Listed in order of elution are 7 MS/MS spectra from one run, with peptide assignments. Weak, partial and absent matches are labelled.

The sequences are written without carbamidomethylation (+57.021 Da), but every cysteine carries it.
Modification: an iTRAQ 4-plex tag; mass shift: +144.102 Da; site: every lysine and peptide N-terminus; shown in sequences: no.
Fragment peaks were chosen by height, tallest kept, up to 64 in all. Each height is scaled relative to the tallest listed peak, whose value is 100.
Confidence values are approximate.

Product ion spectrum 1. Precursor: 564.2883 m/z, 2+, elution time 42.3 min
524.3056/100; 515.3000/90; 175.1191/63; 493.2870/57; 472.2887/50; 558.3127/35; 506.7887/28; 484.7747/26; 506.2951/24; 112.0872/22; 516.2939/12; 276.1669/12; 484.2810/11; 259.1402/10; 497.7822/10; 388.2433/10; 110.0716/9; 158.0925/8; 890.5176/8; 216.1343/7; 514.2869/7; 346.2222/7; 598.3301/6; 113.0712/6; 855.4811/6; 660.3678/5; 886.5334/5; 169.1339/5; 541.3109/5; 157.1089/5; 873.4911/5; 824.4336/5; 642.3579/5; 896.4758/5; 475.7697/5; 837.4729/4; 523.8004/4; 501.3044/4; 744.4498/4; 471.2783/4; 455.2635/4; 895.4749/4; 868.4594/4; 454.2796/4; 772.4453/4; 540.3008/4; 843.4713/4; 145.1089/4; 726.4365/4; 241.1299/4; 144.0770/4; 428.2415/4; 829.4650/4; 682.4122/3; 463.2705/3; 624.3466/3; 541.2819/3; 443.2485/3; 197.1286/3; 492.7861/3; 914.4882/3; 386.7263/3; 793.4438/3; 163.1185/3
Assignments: y1 +R (175.12), y2 +T (276.17), y4 +PV (472.29), b2 +SR (388.24), y1-18 (157.11), y1-17 (158.09), y2-17 (259.14), y4-18 (454.28), y4-17 (455.26), y5-98 (541.31), y6-98 (642.36), b3-18 (471.28), b4-98 (558.31), b7-98 (855.48), b7-98^2 (428.24), p-98^2 (515.30), imm R-17 (112.09), whole tag (145.11)
ID: SRTS(ph)PVTR
Est. probability: 0.98
PTMs: phosphorylation on S4; Monoisotopic mass: 1126.5618 Da; Bonds covered: 4 of 7

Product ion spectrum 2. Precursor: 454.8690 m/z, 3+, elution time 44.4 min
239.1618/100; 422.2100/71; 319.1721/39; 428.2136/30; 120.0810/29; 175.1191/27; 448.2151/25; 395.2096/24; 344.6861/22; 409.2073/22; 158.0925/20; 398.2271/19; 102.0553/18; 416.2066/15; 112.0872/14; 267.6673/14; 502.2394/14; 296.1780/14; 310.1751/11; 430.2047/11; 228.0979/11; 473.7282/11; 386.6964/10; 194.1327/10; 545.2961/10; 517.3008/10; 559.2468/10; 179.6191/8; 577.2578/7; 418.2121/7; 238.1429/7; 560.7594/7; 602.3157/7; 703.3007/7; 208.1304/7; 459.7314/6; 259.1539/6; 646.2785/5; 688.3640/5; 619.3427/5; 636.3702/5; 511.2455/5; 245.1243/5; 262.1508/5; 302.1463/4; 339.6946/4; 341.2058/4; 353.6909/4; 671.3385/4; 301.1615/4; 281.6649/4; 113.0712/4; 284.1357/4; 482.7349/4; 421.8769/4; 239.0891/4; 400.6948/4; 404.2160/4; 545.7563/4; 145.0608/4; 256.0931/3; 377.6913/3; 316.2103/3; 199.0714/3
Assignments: y1 +R (175.12), y2 +S (262.15), y3 +G (319.17), y4 +E (448.22), y5 +E (577.26), b2^2 +GR (179.62), b3^2 +G (208.13), b4^2 +F (281.66), b5 +G (619.34), b5^2 (310.18), y1-17 (158.09), y2-17 (245.12), y3-18 (301.16), y3-17 (302.15), y4-18 (430.20), y5-18 (559.25), y6-98 (646.28), y7-98 (703.30), b2-17 (341.21), b3-17 (398.23), b4-17 (545.30), b5-17 (602.32), b6-98 (688.36), b6-98^2 (344.69), b7-98^2 (409.21), b8-98^2 (473.73), b9-98^2 (502.24), b10-98^2 (545.76), p-98^3 (422.21), internal GS (145.06), imm E (102.06), imm R-17 (112.09), imm F (120.08)
ID: GRGFGS(ph)EEGSR
Est. probability: 0.99
PTMs: phosphorylation on S6; Monoisotopic mass: 1361.5847 Da; Bonds covered: 9 of 10

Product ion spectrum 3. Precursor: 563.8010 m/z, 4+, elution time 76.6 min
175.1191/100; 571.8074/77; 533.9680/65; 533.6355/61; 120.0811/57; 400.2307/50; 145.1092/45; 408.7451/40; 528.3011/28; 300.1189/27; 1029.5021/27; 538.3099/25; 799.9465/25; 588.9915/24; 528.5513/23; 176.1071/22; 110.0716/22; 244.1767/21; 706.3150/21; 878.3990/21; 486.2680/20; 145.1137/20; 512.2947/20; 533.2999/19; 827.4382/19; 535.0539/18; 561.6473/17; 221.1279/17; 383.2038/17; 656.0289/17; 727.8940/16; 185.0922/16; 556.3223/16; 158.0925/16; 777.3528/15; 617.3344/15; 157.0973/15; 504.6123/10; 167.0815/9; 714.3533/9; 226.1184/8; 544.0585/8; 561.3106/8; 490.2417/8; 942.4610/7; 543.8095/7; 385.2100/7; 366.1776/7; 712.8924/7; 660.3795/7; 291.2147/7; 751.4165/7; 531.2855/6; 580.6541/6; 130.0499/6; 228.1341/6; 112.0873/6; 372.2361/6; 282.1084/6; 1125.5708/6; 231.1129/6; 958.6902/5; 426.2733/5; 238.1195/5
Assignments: y1 +R (175.12), y3 +PQ (400.23), y5 +FI (660.38), y6^2 +R (408.75), y10^2 (571.81), y12^2 +SK (751.42), y13^2 +P (799.95), y13^3 (533.64), b1 +V (244.18), b2 +Q (372.24), y1-17 (158.09), y3-17 (383.20), y10-17 (1125.57), b4-98 (556.32), internal PS-28 (157.10), internal PS-18 (167.08), internal PS (185.09), internal PQ (226.12), internal FIPQ (486.27), imm R-17 (112.09), imm F (120.08), whole tag (145.11), y13^3 M+1 (533.97)
ID: VQTT(ph)PSKPGGDRFIPQR
Est. probability: 0.75
Close rivals: VQT(ph)TPSKPGGDRFIPQR (prob. 0.25)

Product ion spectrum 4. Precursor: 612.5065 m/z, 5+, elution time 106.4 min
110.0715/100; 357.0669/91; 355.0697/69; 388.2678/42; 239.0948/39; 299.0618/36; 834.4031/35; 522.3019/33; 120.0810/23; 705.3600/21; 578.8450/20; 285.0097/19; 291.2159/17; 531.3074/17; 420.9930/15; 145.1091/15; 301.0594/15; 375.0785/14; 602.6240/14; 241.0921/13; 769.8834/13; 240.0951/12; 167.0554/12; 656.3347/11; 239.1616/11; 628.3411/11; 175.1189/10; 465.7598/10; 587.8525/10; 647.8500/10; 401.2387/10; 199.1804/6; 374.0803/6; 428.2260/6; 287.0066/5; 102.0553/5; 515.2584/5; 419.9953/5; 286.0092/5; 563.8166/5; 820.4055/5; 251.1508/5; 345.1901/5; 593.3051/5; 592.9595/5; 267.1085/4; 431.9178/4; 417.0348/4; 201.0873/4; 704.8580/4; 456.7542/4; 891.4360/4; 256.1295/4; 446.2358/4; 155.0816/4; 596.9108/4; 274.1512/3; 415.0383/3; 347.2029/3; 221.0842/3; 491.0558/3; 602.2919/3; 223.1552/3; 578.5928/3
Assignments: y1 +K (291.22), y2 +P (388.27), b1 +E (274.15), b2 +A (345.19), b3 +T (446.24), b9^2 (647.85), b10^2 +D (705.36), b11^2 +E (769.88), b12^2 +E (834.40), b13^3 +H (602.29), y6-98^2 (401.24), y7-98^2 (465.76), y8-98^2 (522.30), y9-98^2 (578.85), y14-98^2 (891.44), b3-18 (428.23), b4-18 (515.26), b5-18 (628.34), internal HL-28 (223.16), internal HL (251.15), internal EH (267.11), imm E (102.06), imm H (110.07), imm F (120.08), whole tag (145.11)
ID: EATSLFNKDDEEHLLETSRS(ph)PK
Est. probability: 0.75
Close rivals: EATSLFNKDDEEHLLETS(ph)RSPK (prob. 0.10); EATSLFNKDDEEHLLET(ph)SRSPK (prob. 0.10)

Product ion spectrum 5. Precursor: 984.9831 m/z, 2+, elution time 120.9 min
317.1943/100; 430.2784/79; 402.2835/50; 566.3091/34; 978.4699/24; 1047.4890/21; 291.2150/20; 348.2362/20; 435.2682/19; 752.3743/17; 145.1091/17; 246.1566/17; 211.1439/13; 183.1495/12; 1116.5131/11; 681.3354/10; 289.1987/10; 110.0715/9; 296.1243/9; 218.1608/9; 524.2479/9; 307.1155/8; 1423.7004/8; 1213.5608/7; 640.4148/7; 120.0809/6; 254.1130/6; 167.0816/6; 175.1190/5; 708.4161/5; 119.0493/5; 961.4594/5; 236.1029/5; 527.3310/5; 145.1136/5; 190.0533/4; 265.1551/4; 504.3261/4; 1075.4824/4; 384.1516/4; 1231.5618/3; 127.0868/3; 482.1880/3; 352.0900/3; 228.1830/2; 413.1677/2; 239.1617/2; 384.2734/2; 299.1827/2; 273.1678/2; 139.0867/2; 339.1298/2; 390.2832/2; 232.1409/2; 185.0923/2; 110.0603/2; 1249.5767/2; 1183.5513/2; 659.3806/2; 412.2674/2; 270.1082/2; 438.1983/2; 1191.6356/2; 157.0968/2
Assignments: y1 +K (291.22), y2 +G (348.24), y3 +S (435.27), y4 +M (566.31), y5 +D (681.34), y6 +A (752.37), y8 +PE (978.47), b1 +T (246.16), b2 +A (317.19), b3 +I (430.28), b4 +P (527.33), b5 +L (640.41), y9-98 (1047.49), y9-98^2 (524.25), b2-18 (299.18), b3-18 (412.27), a1 (218.16), a2 (289.20), a3 (402.28), internal PS-28 (157.10), internal PS-18 (167.08), internal IP-28 (183.15), internal PS (185.09), internal IP (211.14), internal PSS(ph) (352.09), internal PEAD (413.17), whole tag (145.11)
ID: TAIPLPSS(ph)PEADMSGK
Est. probability: 0.98
PTMs: phosphorylation on S8; Monoisotopic mass: 1967.9519 Da; Bonds covered: 12 of 15

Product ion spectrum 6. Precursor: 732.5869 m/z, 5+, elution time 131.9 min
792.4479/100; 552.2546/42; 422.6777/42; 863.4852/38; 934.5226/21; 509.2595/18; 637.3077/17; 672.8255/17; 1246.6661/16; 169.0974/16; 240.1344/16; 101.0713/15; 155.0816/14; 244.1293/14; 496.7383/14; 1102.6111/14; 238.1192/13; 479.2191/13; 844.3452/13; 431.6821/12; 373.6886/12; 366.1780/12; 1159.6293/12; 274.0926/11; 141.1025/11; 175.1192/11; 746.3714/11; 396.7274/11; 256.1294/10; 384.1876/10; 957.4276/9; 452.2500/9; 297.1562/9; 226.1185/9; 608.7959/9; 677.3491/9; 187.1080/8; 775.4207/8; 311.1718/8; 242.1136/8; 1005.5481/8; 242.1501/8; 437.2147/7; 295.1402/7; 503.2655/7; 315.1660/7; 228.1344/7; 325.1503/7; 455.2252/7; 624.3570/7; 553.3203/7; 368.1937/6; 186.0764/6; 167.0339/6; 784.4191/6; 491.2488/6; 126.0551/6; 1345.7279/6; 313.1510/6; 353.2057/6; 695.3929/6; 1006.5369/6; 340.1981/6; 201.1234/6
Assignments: y1 +R (175.12), y4 +QHL (553.32), y5 +A (624.36), y6 +A (695.39), y7 +P (792.45), y7^2 (396.73), y8 +A (863.49), y9 +A (934.52), y11 +PA (1102.61), y12 +G (1159.63), y13 +S (1246.67), y14 +V (1345.73), b2 +AH (353.21), b7^2 (431.68), b9^2 +LQ (552.25), b10^2 +L (608.80), b11^2 +G (637.31), b12^2 +A (672.83), y7-17 (775.42), b4-98 (509.26), b6-98 (677.35), b7-18 (844.35), b7-18^2 (422.68), b8-18 (957.43), b8-18^2 (479.22), b9-98^2 (503.27), internal PA-28 (141.10), internal PG (155.08), internal PA (169.10), internal VS (187.11), internal SL (201.12), internal GPA (226.12), internal GAV (228.13), internal PAS-18 (238.12), internal PAA (240.13), internal SPG (242.11), internal LQ (242.15), internal SGV (244.13), internal PAS (256.13), internal GPAA (297.16), internal PAAA (311.17), internal SGPA (313.15), internal GAVS (315.17), internal PAAQ (368.19), imm Q (101.07)
ID: AHSS(ph)PASLQLGAVSPGTLTASGVVSGPAAAPAAQHLR
Est. probability: 0.70
Close rivals: AHS(ph)SPASLQLGAVSPGTLTASGVVSGPAAAPAAQHLR (prob. 0.30)

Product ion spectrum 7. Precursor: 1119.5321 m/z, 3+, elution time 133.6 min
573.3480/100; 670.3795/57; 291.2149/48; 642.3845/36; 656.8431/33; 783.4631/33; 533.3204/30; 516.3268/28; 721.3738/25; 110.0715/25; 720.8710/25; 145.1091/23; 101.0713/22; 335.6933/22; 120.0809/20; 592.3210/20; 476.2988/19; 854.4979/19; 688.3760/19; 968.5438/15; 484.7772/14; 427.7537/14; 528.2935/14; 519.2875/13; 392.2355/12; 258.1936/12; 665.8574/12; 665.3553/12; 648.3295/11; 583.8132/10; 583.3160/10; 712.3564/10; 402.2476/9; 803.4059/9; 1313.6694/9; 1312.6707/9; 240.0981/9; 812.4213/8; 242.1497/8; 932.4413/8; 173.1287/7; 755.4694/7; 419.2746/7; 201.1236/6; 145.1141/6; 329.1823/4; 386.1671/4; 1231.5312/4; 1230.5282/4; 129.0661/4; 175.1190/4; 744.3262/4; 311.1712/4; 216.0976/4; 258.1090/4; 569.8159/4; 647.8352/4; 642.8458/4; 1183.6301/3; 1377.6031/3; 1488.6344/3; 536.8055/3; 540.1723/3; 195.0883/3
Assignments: y1 +K (291.21), y2 +Q (419.27), y3 +P (516.33), y4 +G (573.35), y5 +D (688.38), y6 +D (803.41), y7 +E (932.44), b1 +I (258.19), b3 +FA (476.30), b4 +G (533.32), b5 +H (670.38), b5^2 (335.69), b6 +I (783.46), b6^2 (392.24), b7 +A (854.50), b7^2 (427.75), b8 +N (968.54), b8^2 (484.78), b9^2 +S (528.29), b10 +Q (1183.63), b10^2 (592.32), b11 +E (1312.67), b11^2 (656.84), b12^2 +Q (720.87), y2-17 (402.25), y10-98 (1230.53), y11-98 (1377.60), b9-18^2 (519.29), b10-18^2 (583.32), b10-17^2 (583.81), b11-18^2 (647.84), b11-17^2 (648.33), b12-17^2 (712.36), b14-17^2 (812.42), a5 (642.38), a6 (755.47), internal AG (129.07), internal LS-28 (173.13), internal GH (195.09), internal LS (201.12), internal SQ (216.10), internal QE-18 (240.10), internal QL (242.15), internal QE (258.11), internal QLS-18 (311.17), internal QLS (329.18), internal QEQ (386.17), imm Q (101.07), imm H (110.07), imm F (120.08), whole tag (145.11), b12^2 M+1 (721.37), y10-98 M+1 (1231.53), b11 M+1 (1313.67)
ID: IFAGHIANSQEQLSLQFS(ph)NDEDDGPQK
Est. probability: 0.90
Close rivals: IFAGHIANSQEQLS(ph)LQFSNDEDDGPQK (prob. 0.05)
PTMs: phosphorylation on S18; Monoisotopic mass: 3355.5602 Da; Bonds covered: 18 of 26

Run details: The origin of the sample is Mus musculus. The study asks how type I interferon (IFN-α) changes protein phosphorylation in the brain. Primary mouse microglia and astrocytes were treated with IFN-α for 0, 5, 15 and 30 min, and cerebella of transgenic GIFN39 mice with brain-targeted IFN-α production were compared with wild-type mice. Conditions were multiplexed with isobaric labels, and peptides were split into phospho-enriched and non-phosphorylated populations with HILIC fractionation. Urea/thiourea lysis, reduction/alkylation, trypsin digestion, 4-plex iTRAQ labelling, phosphopeptide enrichment into single, multi and non-phosphorylated pools, offline HILIC fractionation (10 fractions), DDA on Q Exactive Plus. Sample conditions: material: primary astrocytes; extract: singly phosphorylated peptides; fraction: 2. Protease used: trypsin.